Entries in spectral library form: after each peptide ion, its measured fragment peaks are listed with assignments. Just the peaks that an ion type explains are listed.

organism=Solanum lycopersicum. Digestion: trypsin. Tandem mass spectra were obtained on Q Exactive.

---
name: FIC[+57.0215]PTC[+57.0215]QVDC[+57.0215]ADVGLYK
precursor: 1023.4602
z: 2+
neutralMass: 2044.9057
peak_list:
  120.081: 37  # imm. F
  129.102: 12  # y1-H2O
  130.086: 6  # y1-NH3
  133.043: 100  # imm. C(cam)
  136.076: 15  # imm. Y
  147.113: 18  # y1
  233.165: 74  # a2
  258.090: 5  # int C[+57.0215]P
  261.160: 50  # b2
  262.087: 5  # int TC[+57.0215]
  274.122: 4  # int IC[+57.0215]
  289.097: 5  # int C[+57.0215]Q
  310.176: 37  # y2
  341.128: 16  # int C[+57.0215]PT-H2O
  359.139: 29  # int C[+57.0215]PT
  393.196: 4  # a3
  403.181: 5  # b3-H2O
  421.191: 47  # b3
  423.261: 11  # y3
  480.281: 47  # y4
  487.198: 18  # int PTC[+57.0215]Q
  519.170: 4  # int C[+57.0215]PTC[+57.0215]
  579.352: 38  # y5
  586.267: 6  # int PTC[+57.0215]QV
  694.381: 16  # y6
  701.294: 13  # int PTC[+57.0215]QVD
  765.413: 10  # y7
  804.852: 4  # y14-NH3++
  813.370: 34  # y14++
  884.377: 5  # y15-H2O++
  884.882: 12  # y15-NH3++
  893.385: 31  # y15++
  925.443: 27  # y8
  1040.471: 56  # y9
  1139.546: 42  # y10
  1250.585: 15  # y11-NH3
  1267.594: 20  # y11
  1427.634: 18  # y12
  1528.691: 6  # y13
  1529.699: 10  # y13 isotope
  1625.732: 75  # y14
  1785.759: 10  # y15
P(correct): 0.99

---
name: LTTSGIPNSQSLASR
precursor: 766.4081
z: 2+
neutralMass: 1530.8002
peak_list:
  175.118: 2  # y1
  187.144: 2  # a2
  197.128: 5  # b2-H2O
  215.139: 4  # b2
  228.098: 4  # int TSG-H2O
  246.108: 2  # int TSG
  262.153: 1  # y2
  298.175: 2  # b3-H2O
  347.157: 1  # int TTSG
  359.192: 2  # int TSGI
  432.245: 2  # a5
  442.231: 6  # b5-H2O
  460.239: 4  # b5
  480.249: 8  # y9++
  533.304: 2  # y5
  555.313: 2  # b6-H2O
  748.401: 2  # y7
  862.440: 2  # y8
  941.479: 1  # y9-H2O
  942.461: 2  # y9-NH3
  959.491: 100  # y9
  1072.575: 1  # y10
  1129.599: 6  # y11
  1216.639: 5  # y12
  1317.672: 5  # y13
P(correct): 0.99